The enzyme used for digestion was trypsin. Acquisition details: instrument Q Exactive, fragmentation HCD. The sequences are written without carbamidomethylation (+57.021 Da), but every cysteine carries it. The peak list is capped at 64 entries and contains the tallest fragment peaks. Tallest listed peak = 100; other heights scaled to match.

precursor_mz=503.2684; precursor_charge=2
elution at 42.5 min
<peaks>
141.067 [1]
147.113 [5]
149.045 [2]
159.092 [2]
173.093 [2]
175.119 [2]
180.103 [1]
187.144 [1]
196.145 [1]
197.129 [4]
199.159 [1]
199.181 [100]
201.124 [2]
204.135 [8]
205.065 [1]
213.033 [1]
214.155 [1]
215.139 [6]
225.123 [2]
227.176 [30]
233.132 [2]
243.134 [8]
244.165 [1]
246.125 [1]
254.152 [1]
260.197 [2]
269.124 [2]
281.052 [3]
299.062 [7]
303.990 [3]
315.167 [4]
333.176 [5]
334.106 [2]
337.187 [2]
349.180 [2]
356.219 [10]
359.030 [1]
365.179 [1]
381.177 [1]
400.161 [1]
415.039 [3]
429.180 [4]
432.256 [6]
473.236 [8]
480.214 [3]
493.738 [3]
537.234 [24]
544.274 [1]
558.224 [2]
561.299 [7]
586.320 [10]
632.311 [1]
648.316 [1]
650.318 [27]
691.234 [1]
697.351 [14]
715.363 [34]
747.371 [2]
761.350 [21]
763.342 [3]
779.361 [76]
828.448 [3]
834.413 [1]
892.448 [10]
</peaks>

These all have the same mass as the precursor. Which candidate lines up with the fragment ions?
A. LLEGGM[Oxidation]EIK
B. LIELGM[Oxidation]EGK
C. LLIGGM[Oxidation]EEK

B (LIELGM[Oxidation]EGK).

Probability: 0.99
Fragment matches:
- 147.113: y1
- 199.181: a2
- 204.135: y2
- 205.065: internal-GM[Oxidation]
- 215.139: internal-IE-CO
- 225.123: internal-IE-H2O
- 227.176: b2
- 243.134: internal-IE
- 269.124: y5++
- 315.167: y3-H2O
- 333.176: y3
- 334.106: internal-GM[Oxidation]E
- 356.219: b3
- 381.177: y7-H2O++
- 473.236: y5-CH4SO
- 480.214: y4
- 537.234: y5
- 586.320: y6-CH4SO
- 632.311: y6-H2O
- 650.318: y6
- 715.363: y7-CH4SO
- 761.350: y7-H2O
- 779.361: y7
- 828.448: y8-CH4SO
- 892.448: y8